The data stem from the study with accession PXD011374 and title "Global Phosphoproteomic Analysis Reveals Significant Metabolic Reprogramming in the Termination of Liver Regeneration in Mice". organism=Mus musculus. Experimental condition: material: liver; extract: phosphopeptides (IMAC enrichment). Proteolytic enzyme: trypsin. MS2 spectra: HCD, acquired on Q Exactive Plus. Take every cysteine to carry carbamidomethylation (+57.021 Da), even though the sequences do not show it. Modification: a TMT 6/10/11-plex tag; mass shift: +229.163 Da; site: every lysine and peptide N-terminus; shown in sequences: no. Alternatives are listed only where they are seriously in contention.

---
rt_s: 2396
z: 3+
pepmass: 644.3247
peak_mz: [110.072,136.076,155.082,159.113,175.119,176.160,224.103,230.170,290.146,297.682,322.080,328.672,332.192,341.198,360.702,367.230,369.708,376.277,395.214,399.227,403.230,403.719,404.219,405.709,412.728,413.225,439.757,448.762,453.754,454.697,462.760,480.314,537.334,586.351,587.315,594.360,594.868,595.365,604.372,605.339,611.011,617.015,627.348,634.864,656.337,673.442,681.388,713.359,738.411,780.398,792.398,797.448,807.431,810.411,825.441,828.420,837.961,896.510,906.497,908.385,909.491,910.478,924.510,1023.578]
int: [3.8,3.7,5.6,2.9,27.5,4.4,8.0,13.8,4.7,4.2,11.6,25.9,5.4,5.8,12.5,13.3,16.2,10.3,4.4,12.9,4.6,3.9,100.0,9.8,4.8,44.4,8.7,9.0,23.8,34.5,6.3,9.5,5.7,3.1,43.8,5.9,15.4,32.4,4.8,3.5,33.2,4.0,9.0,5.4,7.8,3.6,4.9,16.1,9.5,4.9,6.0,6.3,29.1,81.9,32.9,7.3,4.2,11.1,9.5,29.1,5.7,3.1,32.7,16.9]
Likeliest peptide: HLGGSGSVVPGS(+79.97)PSLDR (near certain)
Chemical formula: C76[13C]4H133N23[15N]O29P
Error: +0.5 ppm
Matched intensity: 77%
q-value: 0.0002
Source protein: Tensin-1 (Tns1, E9Q0S6)
Precursor neutral mass: 1929.952 Da
Identified fragments:
b7-H2O^2: 404.219
y8-H3PO4: 810.411
b7^2: 413.225
y5: 587.315
y8^2: 454.697
b7: 825.441
b8: 924.510
b7-H2O: 807.431
y8: 908.385
y1: 175.119
y6-H3PO4^2: 328.672
b8-H2O^2: 453.754
b9: 1023.578
b6^2: 369.708
y7-H3PO4: 713.359
cleaved tag: 230.170
b1: 367.230
b6-H2O^2: 360.702
internal PGS(+79.97): 322.080
a8: 896.510
y8-H3PO4^2: 405.709
b8-H2O: 906.497
b2: 480.314
b6: 738.411
y6-H3PO4: 656.337
b8^2: 462.760
a7: 797.448
b4: 594.360
b5^2: 341.198
b3: 537.334
internal PG: 155.082
b5-H2O^2: 332.192
b5: 681.388
y2: 290.146
y3: 403.230
b4^2: 297.682
immonium H: 110.072